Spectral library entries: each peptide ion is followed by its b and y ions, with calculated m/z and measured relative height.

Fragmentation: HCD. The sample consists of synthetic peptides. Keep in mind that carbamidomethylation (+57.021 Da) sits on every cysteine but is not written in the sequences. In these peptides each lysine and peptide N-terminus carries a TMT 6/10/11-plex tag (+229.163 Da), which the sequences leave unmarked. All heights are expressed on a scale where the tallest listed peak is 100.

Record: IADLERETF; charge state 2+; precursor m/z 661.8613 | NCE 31
[529.318, 100.0] "b3"; [794.404, 83.0] "y6"; [980.468, 42.0] "y8"; [771.445, 34.0] "b5"; [642.402, 29.0] "b4";
[343.254, 27.0] "b1"; [464.277, 23.0] "b6++"; [552.278, 22.0] "y4"; [579.322, 22.0] "b8++"; [528.798, 16.0] "b7++";
[166.086, 11.0] "y1"; [267.134, 11.0] "y2"; [909.431, 10.0] "y7"; [414.291, 9.0] "b2"; [681.320, 4.0] "y5"

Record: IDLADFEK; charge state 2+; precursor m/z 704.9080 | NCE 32
[458.281, 100.0] "b2"; [652.387, 81.8] "y3"; [757.429, 81.8] "b5"; [376.276, 45.5] "y1"; [343.254, 36.4] "b1";
[951.535, 36.4] "y6"; [571.365, 27.3] "b3"; [767.414, 27.3] "y4"; [838.451, 27.3] "y5"; [1066.562, 27.3] "y7";
[505.318, 18.2] "y2"; [642.402, 18.2] "b4"; [1033.540, 18.2] "b7"; [904.498, 9.1] "b6"

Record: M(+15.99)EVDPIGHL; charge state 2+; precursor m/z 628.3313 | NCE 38
[269.161, 100.0] "y2"; [720.344, 89.0] "b4"; [326.182, 83.0] "y3"; [536.319, 51.0] "y5"; [987.502, 29.0] "b7";
[930.480, 17.0] "b6"; [506.248, 15.0] "b2"; [605.317, 14.0] "b3"; [817.396, 13.0] "b5"; [439.266, 8.0] "y4";
[562.784, 3.0] "b8++"; [651.346, 2.0] "y6"; [750.414, 1.0] "y7"

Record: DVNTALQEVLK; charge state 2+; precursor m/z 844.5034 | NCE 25
[376.276, 100.0] "y1"; [489.360, 61.0] "y2"; [345.197, 52.0] "b1"; [730.393, 42.0] "b5"; [588.428, 40.0] "y3";
[444.266, 38.0] "b2"; [843.477, 36.0] "b6"; [558.308, 30.0] "b3"; [717.471, 30.0] "y4"; [659.356, 27.0] "b4";
[958.613, 21.0] "y6"; [971.536, 21.0] "b7"; [1100.578, 21.0] "b8"; [1029.651, 17.0] "y7"; [1199.647, 15.0] "b9";
[1312.731, 14.0] "b10"; [1244.741, 11.0] "y9"; [1343.810, 9.0] "y10"; [1130.698, 8.0] "y8"

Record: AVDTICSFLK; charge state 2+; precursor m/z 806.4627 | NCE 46
[515.303, 100.0] "b3"; [301.207, 73.0] "b1"; [616.350, 42.0] "b4"; [376.276, 35.0] "y1"; [400.276, 24.0] "b2";
[489.360, 14.0] "y2"; [729.434, 11.0] "b5"; [889.465, 8.0] "b6"; [636.428, 6.0] "y3"; [723.460, 6.0] "y4";
[883.491, 6.0] "y5"; [976.497, 4.0] "b7"; [996.575, 2.0] "y6"; [1123.566, 1.0] "b8"; [1212.650, 1.0] "y8"

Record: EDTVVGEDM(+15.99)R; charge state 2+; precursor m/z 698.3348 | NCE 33
[322.154, 100.0] "y2"; [1074.515, 73.6] "b8"; [474.240, 47.1] "b2"; [674.356, 33.3] "b4"; [773.424, 27.6] "b5";
[175.119, 16.1] "y1"; [359.213, 13.8] "b1"; [959.488, 13.8] "b7"; [575.287, 11.5] "b3"; [437.181, 8.0] "y3";
[922.430, 8.0] "y8"; [830.446, 6.9] "b6"; [722.314, 4.6] "y6"; [821.382, 2.3] "y7"; [1037.457, 2.3] "y9";
[1221.551, 2.3] "b9"

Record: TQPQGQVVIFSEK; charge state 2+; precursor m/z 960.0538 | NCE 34
[459.276, 100.0] "b2"; [376.276, 41.0] "y1"; [739.419, 38.0] "y4"; [331.218, 37.0] "b1"; [1460.831, 33.0] "y11";
[852.503, 30.0] "y5"; [592.350, 29.0] "y3"; [869.468, 20.0] "b6"; [968.536, 20.0] "b7"; [1067.605, 19.0] "b8";
[684.388, 15.0] "b4"; [1180.689, 14.0] "b9"; [505.318, 13.0] "y2"; [1050.640, 11.0] "y7"; [1235.720, 11.0] "y9";
[730.919, 9.0] "y11++"; [741.409, 7.0] "b5"; [1327.757, 7.0] "b10"; [1178.698, 3.0] "y8"; [1414.789, 3.0] "b11";
[1543.832, 3.0] "b12"; [1588.890, 3.0] "y12"; [556.329, 2.0] "b3"; [1363.778, 2.0] "y10"; [794.948, 1.0] "y12++"

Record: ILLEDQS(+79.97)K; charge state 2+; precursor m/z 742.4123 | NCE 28
[813.492, 100.0] "b5"; [343.254, 78.0] "b1"; [376.276, 71.0] "y1"; [456.338, 55.0] "b2"; [569.422, 29.0] "b3";
[698.465, 29.0] "b4"; [941.551, 13.0] "b6"; [1141.570, 13.0] "y7"; [543.274, 8.0] "y2"; [915.402, 6.0] "y5"

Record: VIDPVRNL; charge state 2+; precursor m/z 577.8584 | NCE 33
[557.350, 100.0] "b3"; [598.367, 97.0] "y5"; [329.239, 8.0] "b1"; [455.290, 8.0] "b6++"; [442.323, 4.0] "b2";
[512.311, 4.0] "b7++"; [826.478, 4.0] "y7"; [753.471, 3.0] "b5"; [654.402, 2.0] "b4"; [713.394, 2.0] "y6";
[246.145, 1.0] "y2"

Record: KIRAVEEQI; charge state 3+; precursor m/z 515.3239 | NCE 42
[642.906, 100.0] "b7++"; [578.384, 99.0] "b6++"; [132.102, 44.0] "y1"; [428.810, 21.0] "b3++"; [706.935, 19.0] "b8++";
[513.863, 17.0] "b5++"; [464.329, 14.0] "b4++"; [350.760, 9.0] "b2++"; [294.218, 7.0] "b1++"; [587.428, 4.0] "b1";
[260.160, 2.0] "y2"; [1155.761, 2.0] "b6"